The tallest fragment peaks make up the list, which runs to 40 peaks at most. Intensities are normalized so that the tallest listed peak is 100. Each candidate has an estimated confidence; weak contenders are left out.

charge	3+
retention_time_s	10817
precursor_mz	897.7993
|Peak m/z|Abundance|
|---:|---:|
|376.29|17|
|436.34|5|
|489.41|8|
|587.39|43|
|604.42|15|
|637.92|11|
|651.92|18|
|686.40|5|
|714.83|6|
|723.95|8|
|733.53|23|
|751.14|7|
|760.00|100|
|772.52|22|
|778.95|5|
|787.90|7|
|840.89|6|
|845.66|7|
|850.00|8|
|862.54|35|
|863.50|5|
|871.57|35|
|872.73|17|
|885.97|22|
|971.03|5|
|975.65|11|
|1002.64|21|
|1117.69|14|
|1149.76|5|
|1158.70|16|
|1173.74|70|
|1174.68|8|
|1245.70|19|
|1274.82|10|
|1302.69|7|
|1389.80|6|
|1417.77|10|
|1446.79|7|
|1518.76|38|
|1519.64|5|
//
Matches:
1. [TMT6plex]-DSLNIVMDQGDTPTLEEDLK[TMT6plex] 99%
Calculated monoisotopic mass: 2690.3726 Da
Precursor error: +1.3 ppm
Bond coverage: 14 of 19
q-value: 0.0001
Residues whose order the peaks leave open: D1-I5, P13-T14
Ions assigned: 376.29 -> y1, 489.41 -> y2, 604.42 -> y3, 733.53 -> y4, 862.54 -> y5, 975.65 -> y6, 1173.74 -> y8, 1274.82 -> y9, 637.92 -> y9²⁺, 1389.80 -> y10, 1446.79 -> y11, 723.95 -> y11²⁺, 787.90 -> y12²⁺, 772.52 -> b5, 871.57 -> b6, 436.34 -> b6²⁺, 1002.64 -> b7, 1117.69 -> b8, 1245.70 -> b9, 1302.69 -> b10, 651.92 -> b10²⁺, 1417.77 -> b11, 1518.76 -> b12, 760.00 -> b12²⁺, 1158.70 -> b19²⁺, 686.40 -> y10-H2O²⁺, 778.95 -> y12-H2O²⁺, 751.14 -> b12-H2O²⁺, 850.00 -> b14-H2O²⁺, 971.03 -> b16-H2O²⁺, 1149.76 -> b19-H2O²⁺, 587.39 -> y8²⁺ or y3-NH3, 863.50 -> y5 iso1, 872.73 -> b6 iso1, 1174.68 -> y8 iso1, 1519.64 -> b12 iso1

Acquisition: Organism(s): Homo sapiens. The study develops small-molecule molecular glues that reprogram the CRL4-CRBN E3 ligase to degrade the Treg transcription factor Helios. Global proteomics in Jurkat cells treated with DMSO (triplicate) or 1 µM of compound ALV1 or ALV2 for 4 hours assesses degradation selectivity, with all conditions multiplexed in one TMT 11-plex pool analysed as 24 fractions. Experimental condition: run type: fraction series; strain: Jurkat; material: cells; health: T-cell acute lymphoblastic leukemia cell line; time: 4 hours; tmt channels: vehicle (DMSO) x3, ALV1 1 µM, ALV2 1 µM; fraction: 12. The proteins had been digested by trypsin. How were the spectra acquired? On Orbitrap Fusion Lumos, using CID. Expect fragment mass errors of up to 0.5 m/z.